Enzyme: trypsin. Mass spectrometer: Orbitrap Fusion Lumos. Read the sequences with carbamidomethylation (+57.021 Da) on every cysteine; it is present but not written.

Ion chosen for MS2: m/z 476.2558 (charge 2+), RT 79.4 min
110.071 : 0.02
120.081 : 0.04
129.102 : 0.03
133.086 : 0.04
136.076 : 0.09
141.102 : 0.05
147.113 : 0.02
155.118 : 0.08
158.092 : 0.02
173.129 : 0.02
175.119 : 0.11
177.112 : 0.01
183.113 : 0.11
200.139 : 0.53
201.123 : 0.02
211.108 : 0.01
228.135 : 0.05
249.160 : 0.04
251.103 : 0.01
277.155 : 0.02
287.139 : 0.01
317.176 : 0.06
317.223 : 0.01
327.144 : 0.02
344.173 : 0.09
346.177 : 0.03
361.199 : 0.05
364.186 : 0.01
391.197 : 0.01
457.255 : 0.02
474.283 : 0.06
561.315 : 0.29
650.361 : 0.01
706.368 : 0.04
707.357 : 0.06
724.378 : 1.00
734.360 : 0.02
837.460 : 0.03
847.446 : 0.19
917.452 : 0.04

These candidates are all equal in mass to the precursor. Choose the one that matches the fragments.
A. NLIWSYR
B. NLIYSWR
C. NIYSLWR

(C)
How many b and y ions match? 4 for A, 5 for B and 8 for C.

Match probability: 0.99
Peak identities:
m/z 175.12: y1
m/z 361.20: y2
m/z 474.28: y3
m/z 561.32: y4
m/z 724.38: y5
m/z 837.46: y6
m/z 228.14: b2
m/z 391.20: b3
m/z 158.09: y1-17
m/z 344.17: y2-17
m/z 457.26: y3-17
m/z 706.37: y5-18
m/z 707.36: y5-17
m/z 211.11: b2-17
m/z 200.14: a2
m/z 173.13: internal SL-28
m/z 183.11: internal SL-18
m/z 201.12: internal SL
m/z 249.16: internal IY-28
m/z 251.10: internal YS
m/z 277.16: internal IY
m/z 346.18: internal IYS-18
m/z 364.19: internal IYS
m/z 136.08: imm. Y